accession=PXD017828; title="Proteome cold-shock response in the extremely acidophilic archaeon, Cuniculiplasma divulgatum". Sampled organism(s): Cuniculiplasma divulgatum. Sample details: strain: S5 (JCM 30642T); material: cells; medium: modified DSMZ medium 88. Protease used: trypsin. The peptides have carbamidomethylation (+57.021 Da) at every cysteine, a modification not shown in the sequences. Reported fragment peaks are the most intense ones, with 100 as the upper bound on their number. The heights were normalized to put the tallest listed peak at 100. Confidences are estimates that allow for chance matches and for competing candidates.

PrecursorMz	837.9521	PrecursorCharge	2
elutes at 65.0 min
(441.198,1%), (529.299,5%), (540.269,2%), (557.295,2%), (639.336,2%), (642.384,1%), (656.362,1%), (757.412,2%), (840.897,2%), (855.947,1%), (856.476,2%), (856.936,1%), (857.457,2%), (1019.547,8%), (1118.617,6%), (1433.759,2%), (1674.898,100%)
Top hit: QLTDVVYVDLPEVGK 99%
Modified residues: none | Calculated mass: 1673.8876 Da | Precursor error: +1.2 ppm | Intensity explained: 95% | Bond coverage: 7 of 14 | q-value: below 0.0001 | From protein: Probable glycine cleavage system H protein (gcvH, A0A1N5T175) | Order taken from the database: Q1-L2, T3-V5, P11-K15
Peak labels: 441.20 (b4-NH3) | 529.30 (y5) | 540.27 (b5-NH3) | 557.30 (b5) | 639.34 (b6-NH3) | 642.38 (y6) | 656.36 (b6) | 757.41 (y7) | 856.48 (y8) | 1019.55 (y9) | 1118.62 (y10) | 1433.76 (y13) | 1674.90 (precursor)